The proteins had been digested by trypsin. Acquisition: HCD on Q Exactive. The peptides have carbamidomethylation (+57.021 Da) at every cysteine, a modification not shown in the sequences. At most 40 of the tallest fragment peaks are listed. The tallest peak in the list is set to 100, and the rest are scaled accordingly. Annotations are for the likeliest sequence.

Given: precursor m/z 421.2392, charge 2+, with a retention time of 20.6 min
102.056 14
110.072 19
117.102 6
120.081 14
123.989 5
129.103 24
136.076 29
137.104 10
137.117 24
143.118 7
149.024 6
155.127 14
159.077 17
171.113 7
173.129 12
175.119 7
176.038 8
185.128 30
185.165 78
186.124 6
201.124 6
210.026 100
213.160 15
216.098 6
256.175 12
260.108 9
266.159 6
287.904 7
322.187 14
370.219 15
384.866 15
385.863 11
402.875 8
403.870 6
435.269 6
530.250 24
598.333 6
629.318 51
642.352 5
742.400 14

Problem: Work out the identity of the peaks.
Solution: 155.127 y(1) +K[+8.0142]; 256.175 y(2) +T; 370.219 y(3) +N; 530.250 y(4) +C; 629.318 y(5) +V; 742.400 y(6) +I; 213.160 b(2) +VI; 137.117 y(1)-18; 185.165 a(2)

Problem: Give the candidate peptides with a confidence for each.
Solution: VIVCNTK[+8.0142]
Confidence in the match: 0.99
Lower-ranked matches: nothing close

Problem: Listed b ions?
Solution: b2.

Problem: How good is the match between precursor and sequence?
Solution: Error +2.3 ppm vs. calculated m/z 421.2382.

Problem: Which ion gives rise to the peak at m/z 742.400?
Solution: At m/z 742.400 the ion is y(6), which denotes the last 6 residues (IVCNTK), charge 1+.